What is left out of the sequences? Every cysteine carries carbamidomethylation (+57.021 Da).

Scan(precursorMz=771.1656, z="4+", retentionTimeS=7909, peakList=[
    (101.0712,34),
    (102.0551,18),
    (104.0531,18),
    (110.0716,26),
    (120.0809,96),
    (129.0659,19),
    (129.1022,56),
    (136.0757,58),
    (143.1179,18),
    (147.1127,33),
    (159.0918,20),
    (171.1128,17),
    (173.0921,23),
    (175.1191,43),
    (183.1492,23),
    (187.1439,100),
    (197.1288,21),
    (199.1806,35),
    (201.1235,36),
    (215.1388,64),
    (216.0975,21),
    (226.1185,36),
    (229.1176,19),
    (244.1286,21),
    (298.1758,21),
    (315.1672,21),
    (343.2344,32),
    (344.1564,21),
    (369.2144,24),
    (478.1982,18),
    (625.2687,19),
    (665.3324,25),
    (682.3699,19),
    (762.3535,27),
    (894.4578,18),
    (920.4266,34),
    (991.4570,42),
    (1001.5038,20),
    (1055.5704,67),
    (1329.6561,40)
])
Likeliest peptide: TLTAAAVSGAQPILSKLEPQIASASEYAHR as its M+1 isotope
Conf.: 60%
Not ruled out: something else, probability 40%
Fragment annotation:
| m/z | ion |
|---|---|
| 101.07 | imm(Q) |
| 102.06 | imm(E) |
| 110.07 | imm(H) |
| 129.07 | int GA |
| 136.08 | imm(Y) |
| 143.12 | int AV-CO |
| 171.11 | int AV |
| 173.09 | int TA |
| 175.12 | y_1 |
| 187.14 | a_2 |
| 197.13 | b_2-H2O |
| 201.12 | int LS |
| 215.14 | b_2 |
| 216.10 | int SGA |
| 226.12 | int QP |
| 244.13 | int TAA |
| 298.18 | b_3-H2O |
| 315.17 | int TAAA |
| 344.16 | int SGAQ |
| 369.21 | b_4-H2O |
| 665.33 | y_12^2+ |
| 762.35 | y_6 |
| 920.43 | y_8 |
| 991.46 | y_9 |
| 1055.57 | y_19^2+ |
| 1329.66 | y_12 |

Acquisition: The sample derives from Homo sapiens. Sample conditions: strain: primary erythroid progenitor (CFU-E) cells; material: whole cell lysate; clinical group: healthy donor; treatment: unstimulated, growth factor deprived; method: label-free LC-MS/MS, Q Exactive. The peptides result from digestion with trypsin. Fragmented by HCD.